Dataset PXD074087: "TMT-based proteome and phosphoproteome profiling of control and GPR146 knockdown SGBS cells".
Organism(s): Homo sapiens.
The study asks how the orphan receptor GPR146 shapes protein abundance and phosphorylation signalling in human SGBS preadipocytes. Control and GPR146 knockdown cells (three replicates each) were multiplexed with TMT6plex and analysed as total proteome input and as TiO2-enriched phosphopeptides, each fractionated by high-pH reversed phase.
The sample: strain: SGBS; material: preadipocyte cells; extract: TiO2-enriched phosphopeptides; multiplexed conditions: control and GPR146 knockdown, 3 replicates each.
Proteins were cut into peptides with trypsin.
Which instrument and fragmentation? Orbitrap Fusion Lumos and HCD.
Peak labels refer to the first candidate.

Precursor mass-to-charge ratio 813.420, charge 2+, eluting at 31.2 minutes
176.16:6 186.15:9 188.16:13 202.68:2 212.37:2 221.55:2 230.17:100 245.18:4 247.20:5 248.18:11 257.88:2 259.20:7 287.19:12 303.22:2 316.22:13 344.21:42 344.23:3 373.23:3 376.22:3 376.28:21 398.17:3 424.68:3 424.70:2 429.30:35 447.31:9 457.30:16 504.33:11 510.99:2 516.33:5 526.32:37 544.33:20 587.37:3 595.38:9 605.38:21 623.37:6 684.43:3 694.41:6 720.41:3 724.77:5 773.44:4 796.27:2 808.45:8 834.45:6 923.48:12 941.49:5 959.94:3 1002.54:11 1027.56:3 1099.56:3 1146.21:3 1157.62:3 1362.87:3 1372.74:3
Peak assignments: {"intact tag": 230.17, "a1": 259.20, "b1": 287.19, "a2": 316.22, "b2": 344.21, "y1": 376.28, "internal PAND": 398.17, "a3": 429.30, "y2": 447.31, "b3": 457.30, "y3": 504.33, "b4-H3PO4": 526.32, "y4-H2O": 587.37, "y4": 605.38, "b5-H3PO4": 623.37, "b6-H3PO4": 694.41, "y5": 720.41, "b7-H3PO4": 808.45, "y6": 834.45, "b8-H3PO4": 923.48, "y8": 1002.54}
Top hit: [TMT6plex]-GGLS[Phospho]PANDTGAK[TMT6plex] (confidence 99%)
Elemental formula: C60[13C]8H115N16[15N]2O25P
Theoretical neutral mass: 1624.8227 Da
Share of listed intensity explained: 72%
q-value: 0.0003
From protein: Glycylpeptide N-tetradecanoyltransferase 1 (NMT1, P30419)
Species: Homo sapiens
Neutral mass: 1624.825 Da